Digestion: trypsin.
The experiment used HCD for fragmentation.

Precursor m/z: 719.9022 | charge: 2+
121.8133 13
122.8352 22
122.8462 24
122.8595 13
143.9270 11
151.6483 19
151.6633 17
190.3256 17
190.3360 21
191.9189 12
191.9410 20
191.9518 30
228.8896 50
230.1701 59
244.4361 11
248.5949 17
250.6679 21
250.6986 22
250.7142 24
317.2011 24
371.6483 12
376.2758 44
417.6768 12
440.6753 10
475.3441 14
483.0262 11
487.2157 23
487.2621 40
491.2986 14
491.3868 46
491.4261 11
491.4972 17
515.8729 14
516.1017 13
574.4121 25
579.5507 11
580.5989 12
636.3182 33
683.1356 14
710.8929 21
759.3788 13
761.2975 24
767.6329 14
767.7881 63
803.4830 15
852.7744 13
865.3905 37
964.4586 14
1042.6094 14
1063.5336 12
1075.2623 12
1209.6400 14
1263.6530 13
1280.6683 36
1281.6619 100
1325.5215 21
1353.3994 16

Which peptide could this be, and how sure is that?
* [TMT6plex]-SFGDNDVVK[TMT6plex] (0.99)

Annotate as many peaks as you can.
* 230.17 = intact tag
* 376.28 = y1
* 865.39 = b6
* 636.32 = b4
* 574.41 = y3
* 317.20 = b1
* 710.89 = p-18^2+
* 803.48 = y5
* 964.46 = b7
* 475.34 = y2
* 1063.53 = b8

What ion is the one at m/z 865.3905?
The ion b6 gives the peak at m/z 865.3905; it corresponds to the first 6 residues (SFGDND), charge 1+.